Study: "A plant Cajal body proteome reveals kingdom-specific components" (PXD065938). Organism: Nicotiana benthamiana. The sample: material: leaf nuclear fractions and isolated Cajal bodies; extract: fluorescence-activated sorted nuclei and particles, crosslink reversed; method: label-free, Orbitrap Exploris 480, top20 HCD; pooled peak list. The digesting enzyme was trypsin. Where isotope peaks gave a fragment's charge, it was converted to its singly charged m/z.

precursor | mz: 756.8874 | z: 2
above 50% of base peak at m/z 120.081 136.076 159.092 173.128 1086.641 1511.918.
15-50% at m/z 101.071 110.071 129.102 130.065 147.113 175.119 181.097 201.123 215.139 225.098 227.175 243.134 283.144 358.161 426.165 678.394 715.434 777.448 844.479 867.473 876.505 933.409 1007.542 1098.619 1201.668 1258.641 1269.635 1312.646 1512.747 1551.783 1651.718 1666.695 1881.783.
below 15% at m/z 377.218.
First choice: IEDFYELELNVK as its M+1 isotope
Est. probability: 0.90
Lower-ranked matches: none
PTMs: none
Calculated monoisotopic mass: 1510.7555 Da
Intensity explained: 36%
Backbone bonds with an ion: 6 of 11
Residues whose order the peaks leave open: I1-E2, L7-V11
Peak annotations: 147.113 = y1 | 715.434 = y6 | 844.479 = y7 | 1007.542 = y8 | 1269.635 = y10 | 243.134 = b2 | 358.161 = b3 | 129.102 = y1-H2O | 215.139 = a2 | 426.165 = internal-DFY | 120.081 = F immonium | 136.076 = Y immonium